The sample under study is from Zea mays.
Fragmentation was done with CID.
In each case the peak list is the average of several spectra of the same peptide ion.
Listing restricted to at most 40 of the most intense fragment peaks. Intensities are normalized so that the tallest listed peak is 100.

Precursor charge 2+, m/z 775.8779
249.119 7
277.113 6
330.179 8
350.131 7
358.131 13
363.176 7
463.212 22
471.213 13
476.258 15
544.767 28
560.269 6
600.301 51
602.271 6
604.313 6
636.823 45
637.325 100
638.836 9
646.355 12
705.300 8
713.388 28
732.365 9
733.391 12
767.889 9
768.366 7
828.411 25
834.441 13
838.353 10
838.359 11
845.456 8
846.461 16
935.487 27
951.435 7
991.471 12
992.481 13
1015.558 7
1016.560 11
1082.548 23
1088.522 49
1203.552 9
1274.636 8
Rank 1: LSFDPYDLPNDVR (99%)
Elemental formula: C70H103N17O23 | Monoisotopic mass: 1549.7413 Da | Explained intensity: 41% | Bond coverage: 6 of 12 | Residues whose order the peaks leave open: L1-F3, P9-R13
Fragment ions: y5 at 600.301 | y6 at 713.388 | y7 at 828.411 | y8 at 991.471 | y9 at 1088.522 | y9^2 at 544.767 | y10 at 1203.552 | y10^2 at 602.271 | b4 at 463.212 | b5 at 560.269 | b7 at 838.359 | b8 at 951.435 | b3-H2O at 330.179 | int SFD at 350.131 | y8+i at 992.481